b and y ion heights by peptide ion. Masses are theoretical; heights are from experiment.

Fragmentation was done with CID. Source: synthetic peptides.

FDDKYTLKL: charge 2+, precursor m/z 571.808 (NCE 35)
260.197 130 y2
263.103 110 b2
373.281 40 y3
378.130 80 b3
383.247 40 y6++
440.761 999 y7++
442.213 10 b7++
474.329 80 y4
498.274 150 y8++
506.225 470 b4
637.392 190 y5
669.288 80 b5
765.487 100 y6
770.336 110 b6
880.514 190 y7
883.420 829 b7
995.541 40 y8
1011.515 90 b8

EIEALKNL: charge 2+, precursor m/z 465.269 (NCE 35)
243.134 90 b2
244.166 30 y4++
246.145 90 y2
342.700 20 b6++
344.205 50 y6++
372.177 90 b3
374.240 999 y3
399.721 410 b7++
400.747 110 y7++
443.214 140 b4
487.324 170 y4
556.298 80 b5
558.361 260 y5
684.393 60 b6
687.404 210 y6
798.436 160 b7
800.488 120 y7

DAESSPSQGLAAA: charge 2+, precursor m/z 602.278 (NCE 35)
187.071 50 b2
232.129 40 y3
316.114 90 b3
345.213 10 y4
402.235 60 y5
403.146 120 b4
490.178 300 b5
530.293 70 y6
587.231 70 b6
617.325 30 y7
674.263 40 b7
714.378 999 y8
801.410 180 y9
802.321 160 b8
859.343 20 b9
888.442 100 y10
972.427 140 b10
1017.485 50 y11
1043.464 240 b11
1114.501 10 b12

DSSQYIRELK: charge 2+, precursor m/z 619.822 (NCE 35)
203.066 20 b2
260.197 170 y2
389.239 20 y3
418.157 30 b4
425.706 20 b7++
475.277 80 y7++
490.228 40 b8++
518.793 250 y8++
545.341 220 y4
546.770 80 b9++
562.309 999 y9++
581.220 70 b5
658.425 180 y5
694.304 30 b6
821.488 260 y6
850.405 80 b7
949.547 50 y7
979.448 549 b8
1036.579 20 y8
1092.532 310 b9

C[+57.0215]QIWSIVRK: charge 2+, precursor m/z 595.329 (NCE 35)
289.096 440 b2
303.214 90 y2
394.742 20 y6++
402.181 500 b3
451.285 20 y7++
515.366 150 y4
522.276 160 b8++
588.260 40 b4
602.398 350 y5
675.292 30 b5
788.376 999 b6
887.444 20 b7
901.562 539 y7
1043.546 70 b8

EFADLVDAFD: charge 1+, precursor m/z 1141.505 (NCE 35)
463.182 30 b4
566.246 20 y5
576.266 50 b5
675.335 220 b6
679.330 20 y6
790.362 110 b7
794.357 70 y7
861.399 509 b8
865.394 40 y8
1008.467 999 b9
1012.462 20 y9

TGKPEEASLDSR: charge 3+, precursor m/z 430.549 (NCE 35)
159.076 50 b2
175.119 10 y1
245.635 150 y4++
262.151 509 y2
287.171 80 b3
289.151 270 y5++
321.658 170 b6++
324.669 160 y6++
357.177 779 b7++
377.178 999 y3
384.224 10 b4
389.190 10 y7++
400.693 480 b8++
457.235 120 b9++
490.262 519 y4
502.238 50 y9++
513.267 60 b5
514.748 290 b10++
558.264 10 b11++
566.286 90 y10++
577.294 639 y5
594.796 120 y11++
642.309 260 b6
648.331 100 y6
713.346 270 b7
800.378 150 b8

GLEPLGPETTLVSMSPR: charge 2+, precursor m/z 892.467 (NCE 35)
359.204 40 y3
397.208 20 b4
510.292 20 b5
567.314 60 b6
577.276 120 y5
637.824 10 y12++
676.345 40 y6
742.893 999 y14++
789.429 20 y7
793.409 30 b8
807.414 80 y15++
991.524 20 y9
995.504 20 b10
1108.589 20 b11
1207.657 130 b12
1217.620 230 y11
1274.641 110 y12
1425.729 40 b14
1484.778 40 y14
1512.761 20 b15

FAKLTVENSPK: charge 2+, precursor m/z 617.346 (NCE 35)
219.113 20 b2
244.166 70 y2
331.198 40 y3
347.208 100 b3
387.703 10 y7++
395.229 10 b7++
444.245 30 y8++
445.241 100 y4
452.250 30 b8++
460.292 470 b4
495.766 40 b9++
508.293 989 y9++
543.811 160 y10++
544.293 100 b10++
561.340 190 b5
574.283 280 y5
660.408 130 b6
673.352 220 y6
774.399 999 y7
789.451 70 b7
887.483 829 y8
903.493 30 b8
990.525 90 b9
1015.578 100 y9
1086.615 30 y10
1087.578 50 b10

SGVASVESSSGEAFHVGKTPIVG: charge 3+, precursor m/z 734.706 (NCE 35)
244.129 40 b3
315.166 40 b4
385.245 30 y4
402.198 30 b5
454.272 20 y9++
486.292 10 y5
501.267 50 b6
527.806 20 y10++
563.324 70 y11++
614.387 20 y6
627.846 40 y12++
630.309 50 b7
656.356 180 y13++
671.409 70 y7
699.872 110 y14++
716.821 50 b15++
717.341 60 b8
743.388 100 y15++
766.355 10 b16++
770.477 20 y8
786.904 420 y16++
804.373 40 b9
851.426 999 y17++
891.405 30 b10
900.960 470 y18++
907.536 40 y9
909.437 20 b19++
944.476 649 y19++
979.995 529 y20++
1014.505 70 b21++
1077.469 20 b12

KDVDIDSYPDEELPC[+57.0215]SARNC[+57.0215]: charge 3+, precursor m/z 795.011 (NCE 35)
293.091 20 y2
432.676 609 y7++
449.193 90 y3
489.218 80 y8++
520.230 40 y4
571.309 50 b5
607.262 130 y5
618.261 10 y10++
639.280 30 b11++
686.336 50 b6
703.802 390 b12++
724.301 330 y12++
760.344 859 b13++
767.292 100 y6
773.368 60 b7
805.832 40 y13++
808.870 20 b14++
849.348 40 y14++
864.345 999 y7
888.885 50 b15++
906.862 60 y15++
932.401 50 b16++
936.431 220 b8
963.404 10 y16++
967.920 110 b17++
977.429 50 y8
1045.970 270 b18++
1102.992 150 b19++
1106.472 20 y9
1148.511 10 b10
1277.553 10 b11
1406.596 80 b12
1519.680 180 b13

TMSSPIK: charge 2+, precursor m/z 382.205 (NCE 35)
147.113 10 y1
233.095 230 b2
320.127 10 b3
331.681 10 y6++
444.282 20 y4
531.314 999 y5
662.354 30 y6

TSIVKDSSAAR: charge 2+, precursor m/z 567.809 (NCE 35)
175.119 40 y1
189.087 30 b2
302.171 220 b3
303.646 30 y6++
317.193 30 y3
367.693 140 y7++
401.239 170 b4
404.225 60 y4
417.227 260 y8++
473.769 420 y9++
491.257 490 y5
517.285 190 y10++
529.334 50 b5
606.284 979 y6
644.361 150 b6
731.393 20 b7
734.379 999 y7
833.448 490 y8
946.532 40 y9
960.500 40 b10

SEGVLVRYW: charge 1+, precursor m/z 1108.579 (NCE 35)
368.160 20 y2
486.256 30 b5
524.262 30 y3
585.324 20 b6
623.330 20 y4
736.414 20 y5
741.425 330 b7
835.482 20 y6
892.504 999 y7
904.489 110 b8
1021.547 20 y8